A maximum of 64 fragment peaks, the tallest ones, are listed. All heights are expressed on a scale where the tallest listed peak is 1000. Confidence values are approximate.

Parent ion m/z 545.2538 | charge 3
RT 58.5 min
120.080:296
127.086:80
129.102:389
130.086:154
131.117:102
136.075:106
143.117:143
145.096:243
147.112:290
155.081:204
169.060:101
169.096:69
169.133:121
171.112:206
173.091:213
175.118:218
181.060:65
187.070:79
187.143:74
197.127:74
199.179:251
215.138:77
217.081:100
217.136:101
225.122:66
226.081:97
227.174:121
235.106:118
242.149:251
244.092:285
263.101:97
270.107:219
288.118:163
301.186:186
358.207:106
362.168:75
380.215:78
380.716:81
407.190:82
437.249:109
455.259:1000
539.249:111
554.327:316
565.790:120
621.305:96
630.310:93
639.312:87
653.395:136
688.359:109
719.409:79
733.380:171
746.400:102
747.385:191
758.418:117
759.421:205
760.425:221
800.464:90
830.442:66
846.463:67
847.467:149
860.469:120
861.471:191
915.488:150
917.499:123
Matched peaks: y1 147.112; y9^2+ 565.790; y10^2+ 630.310; b2 244.092; y1-18 129.102; y1-17 130.086; y10-18^2+ 621.305; b2-18 226.081; precursor-18^3+ 539.249
Proposed peptides:
  QDMEDEIQRINDK: probable
PTMs: none | Formula: C65H108N20O27S | Calculated monoisotopic mass: 1632.7413 Da | Intensity explained: 16% | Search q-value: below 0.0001 | From protein: Envoplakin a (evpla, A0A671YGU6) | Organism: Sparus aurata | Order not fixed by the main ion series: Q1-D2, D5-D12

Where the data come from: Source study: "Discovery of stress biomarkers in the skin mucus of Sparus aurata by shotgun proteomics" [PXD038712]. The sample was prepared from Sparus aurata. The sample: material: skin mucus; treatment: hypoxia. Digestion enzyme: trypsin. Measured on Q Exactive.